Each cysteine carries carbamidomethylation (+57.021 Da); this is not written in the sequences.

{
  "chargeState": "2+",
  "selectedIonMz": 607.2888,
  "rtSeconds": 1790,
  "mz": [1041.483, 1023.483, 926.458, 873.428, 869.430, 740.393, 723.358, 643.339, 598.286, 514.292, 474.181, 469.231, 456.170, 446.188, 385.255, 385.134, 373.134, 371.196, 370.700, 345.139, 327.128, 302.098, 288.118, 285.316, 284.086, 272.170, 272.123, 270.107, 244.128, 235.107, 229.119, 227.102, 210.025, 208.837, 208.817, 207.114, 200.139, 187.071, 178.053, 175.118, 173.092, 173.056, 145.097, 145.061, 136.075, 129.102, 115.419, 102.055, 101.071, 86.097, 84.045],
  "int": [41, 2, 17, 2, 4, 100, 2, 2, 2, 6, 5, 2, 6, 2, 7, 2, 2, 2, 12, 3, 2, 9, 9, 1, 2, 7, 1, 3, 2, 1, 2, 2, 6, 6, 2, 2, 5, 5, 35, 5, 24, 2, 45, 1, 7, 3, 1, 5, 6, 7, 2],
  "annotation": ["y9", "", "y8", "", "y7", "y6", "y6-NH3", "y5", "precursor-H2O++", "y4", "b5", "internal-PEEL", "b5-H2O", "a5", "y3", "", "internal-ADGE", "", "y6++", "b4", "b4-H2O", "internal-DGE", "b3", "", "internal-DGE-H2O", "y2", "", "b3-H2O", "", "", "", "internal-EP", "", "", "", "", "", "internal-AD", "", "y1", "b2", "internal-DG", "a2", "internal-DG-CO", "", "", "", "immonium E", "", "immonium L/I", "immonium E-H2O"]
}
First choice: TADGEPEELPR (very strong, 99%)
Theoretical neutral mass: 1212.5622 Da
Precursor error: +0.7 ppm
Share of listed intensity explained: 79%
Bond coverage: 9 of 10
Protein: cytochrome-c oxidase (RAM_11170, A0A9R0U7J3)
Position in protein: 84-94
Order not shown by the fragments: T1-A2

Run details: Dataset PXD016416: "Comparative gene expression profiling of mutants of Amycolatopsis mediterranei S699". The sample was prepared from Amycolatopsis mediterranei S699. Digest: trypsin. Run on Q Exactive.